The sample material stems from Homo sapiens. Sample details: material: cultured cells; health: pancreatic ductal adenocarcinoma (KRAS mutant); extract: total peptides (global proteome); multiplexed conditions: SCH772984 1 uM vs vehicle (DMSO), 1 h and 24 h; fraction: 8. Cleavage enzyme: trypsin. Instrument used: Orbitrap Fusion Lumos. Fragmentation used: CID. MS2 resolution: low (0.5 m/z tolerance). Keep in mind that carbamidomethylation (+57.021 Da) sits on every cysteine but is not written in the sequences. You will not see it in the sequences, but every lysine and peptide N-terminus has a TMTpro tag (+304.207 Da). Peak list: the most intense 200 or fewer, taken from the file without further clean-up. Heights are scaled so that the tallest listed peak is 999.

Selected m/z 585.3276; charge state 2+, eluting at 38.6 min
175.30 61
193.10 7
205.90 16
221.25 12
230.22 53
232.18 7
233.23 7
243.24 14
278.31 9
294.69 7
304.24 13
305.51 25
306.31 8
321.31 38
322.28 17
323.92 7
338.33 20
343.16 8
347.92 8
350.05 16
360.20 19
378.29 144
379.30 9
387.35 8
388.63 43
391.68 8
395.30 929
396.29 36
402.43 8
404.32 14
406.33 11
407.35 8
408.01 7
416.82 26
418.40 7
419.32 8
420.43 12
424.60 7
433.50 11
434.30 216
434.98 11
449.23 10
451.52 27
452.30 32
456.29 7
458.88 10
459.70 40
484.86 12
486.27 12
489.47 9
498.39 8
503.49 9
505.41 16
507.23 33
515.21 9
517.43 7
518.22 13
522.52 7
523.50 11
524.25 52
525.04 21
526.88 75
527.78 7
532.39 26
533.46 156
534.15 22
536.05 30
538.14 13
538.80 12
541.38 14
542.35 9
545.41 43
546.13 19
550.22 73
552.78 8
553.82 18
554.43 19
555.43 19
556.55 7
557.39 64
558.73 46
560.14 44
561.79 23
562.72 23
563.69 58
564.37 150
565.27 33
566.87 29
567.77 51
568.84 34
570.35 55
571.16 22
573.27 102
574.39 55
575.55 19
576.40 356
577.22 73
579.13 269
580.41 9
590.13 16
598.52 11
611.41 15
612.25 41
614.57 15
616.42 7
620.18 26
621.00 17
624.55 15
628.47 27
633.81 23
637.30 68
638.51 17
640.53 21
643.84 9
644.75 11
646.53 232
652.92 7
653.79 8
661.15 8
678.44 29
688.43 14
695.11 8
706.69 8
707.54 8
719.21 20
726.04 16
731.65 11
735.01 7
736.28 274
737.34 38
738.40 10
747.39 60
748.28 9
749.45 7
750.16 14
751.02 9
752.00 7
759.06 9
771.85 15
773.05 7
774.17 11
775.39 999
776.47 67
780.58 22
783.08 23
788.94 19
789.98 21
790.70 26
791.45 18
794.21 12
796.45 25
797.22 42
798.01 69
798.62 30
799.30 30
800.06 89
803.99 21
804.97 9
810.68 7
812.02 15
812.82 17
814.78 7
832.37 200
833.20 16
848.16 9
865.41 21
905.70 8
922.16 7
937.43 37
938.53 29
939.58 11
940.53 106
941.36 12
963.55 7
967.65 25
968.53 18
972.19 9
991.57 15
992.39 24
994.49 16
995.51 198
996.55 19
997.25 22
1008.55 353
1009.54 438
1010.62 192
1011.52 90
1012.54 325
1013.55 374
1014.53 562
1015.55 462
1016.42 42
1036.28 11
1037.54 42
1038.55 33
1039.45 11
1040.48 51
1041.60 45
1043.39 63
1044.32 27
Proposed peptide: EVIEGYR (confident, 99%)
Modified residues: only the fixed ones; Elemental formula: C46[13C]7H85N11[15N]2O16; Error: -0.5 ppm; Bond coverage: 6 of 6; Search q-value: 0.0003; Order taken from the database: none
Peak assignments: 378.29 y(3)-NH3+, 379.30 y(3)-NH3+ isotope, 395.30 y(3)+, 396.29 y(3)+ isotope, 434.30 b(1)+, 507.23 y(4)-NH3+, 524.25 y(4)+, 533.46 b(2)+, 576.40 p-H2O++, 628.47 b(3)-H2O+, 637.30 y(5)+, 646.53 b(3)+, 736.28 y(6)+, 737.34 y(6)+ isotope, 775.39 b(4)+, 776.47 b(4)+ isotope, 832.37 b(5)+, 833.20 b(5)+ isotope, 995.51 b(6)+, 996.55 b(6)+ isotope